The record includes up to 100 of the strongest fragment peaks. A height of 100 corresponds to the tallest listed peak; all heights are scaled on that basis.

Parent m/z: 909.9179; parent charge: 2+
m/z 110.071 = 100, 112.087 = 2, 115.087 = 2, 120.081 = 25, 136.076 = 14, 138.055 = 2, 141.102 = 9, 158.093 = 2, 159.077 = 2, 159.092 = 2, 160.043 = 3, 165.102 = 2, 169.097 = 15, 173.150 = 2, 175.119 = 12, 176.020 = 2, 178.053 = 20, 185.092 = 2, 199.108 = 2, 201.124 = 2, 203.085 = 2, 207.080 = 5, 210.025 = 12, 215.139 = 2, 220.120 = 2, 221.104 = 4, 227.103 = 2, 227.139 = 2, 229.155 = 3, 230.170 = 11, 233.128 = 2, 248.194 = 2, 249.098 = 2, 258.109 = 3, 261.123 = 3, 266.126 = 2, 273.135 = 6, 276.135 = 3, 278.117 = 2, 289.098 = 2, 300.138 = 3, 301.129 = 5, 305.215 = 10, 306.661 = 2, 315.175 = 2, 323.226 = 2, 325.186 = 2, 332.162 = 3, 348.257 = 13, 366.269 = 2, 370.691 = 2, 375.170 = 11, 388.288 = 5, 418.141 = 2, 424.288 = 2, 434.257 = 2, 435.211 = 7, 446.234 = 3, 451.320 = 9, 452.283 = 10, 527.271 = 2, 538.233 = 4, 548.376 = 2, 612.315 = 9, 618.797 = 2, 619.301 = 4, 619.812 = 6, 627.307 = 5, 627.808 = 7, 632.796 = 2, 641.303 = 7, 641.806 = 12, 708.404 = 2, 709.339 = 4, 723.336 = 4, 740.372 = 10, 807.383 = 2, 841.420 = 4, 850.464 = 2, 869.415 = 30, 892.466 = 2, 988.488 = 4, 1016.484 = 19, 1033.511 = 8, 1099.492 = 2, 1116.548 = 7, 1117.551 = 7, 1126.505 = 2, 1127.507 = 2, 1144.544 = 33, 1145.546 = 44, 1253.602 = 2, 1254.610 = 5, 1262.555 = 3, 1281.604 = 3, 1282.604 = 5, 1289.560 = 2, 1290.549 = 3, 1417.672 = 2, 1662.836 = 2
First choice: (tmtpro)-FC(cam)QEFQHYPAMG
Posterior probability: 99%
Mods: a TMTpro tag on the N-terminus and carbamidomethylation on C2
Chemical formula: C76[13C]7H116N18[15N]2O22S2
Share of listed intensity explained: 64%
Cleavages seen: 10 of 11
Protein: Pregnancy zone protein (Pzp, Q61838)
Position in protein: 688-699
Taxon: Mus musculus
Cleavage: one end was not made by the enzyme
Assignments:
| m/z | ion |
|---|---|
| 110.071 | imm H |
| 1145.546 | b6 iso1 |
| 1144.544 | b6 |
| 869.415 | b4 |
| 120.081 | imm F |
| 1016.484 | b5 |
| 169.097 | int(PA) |
| 136.076 | imm Y |
| 375.170 | y4 |
| 452.283 | b1 |
| 740.372 | b3 |
| 305.215 | whole tag |
| 141.102 | int(PA-CO) |
| 612.315 | b2 |
| 1117.551 | a6 iso1 |
| 1116.548 | a6 |
| 641.303 | b7 2+ |
| 273.135 | int(HY-CO) |
| 207.080 | y2 |
| 301.129 | int(HY) |
| 841.420 | a4 |
| 988.488 | a5 |
| 538.233 | y5 |
| 332.162 | int(YPA) |
| 276.135 | int(FQ) |
| 1281.604 | b7 |
| 300.138 | int(PAM) |
| 261.123 | int(YP) |
| 258.109 | int(QE) |
| 1253.602 | a7 |
| 1127.507 | b6-NH3 |
| 632.796 | b7-NH3 2+ |
| 424.288 | a1 |
| 233.128 | int(YP-CO) |
| 266.126 | int(QH) |
| 289.098 | int(C(cam)Q) |
| 203.085 | int(AM) |
| 418.141 | int(C(cam)QE) |
| 278.117 | y3 |

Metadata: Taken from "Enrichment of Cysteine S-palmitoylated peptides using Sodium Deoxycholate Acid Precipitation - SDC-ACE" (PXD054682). The study's record names Acyrthosiphon pisum and Mus musculus. Digested with trypsin. Precursors were fragmented using HCD.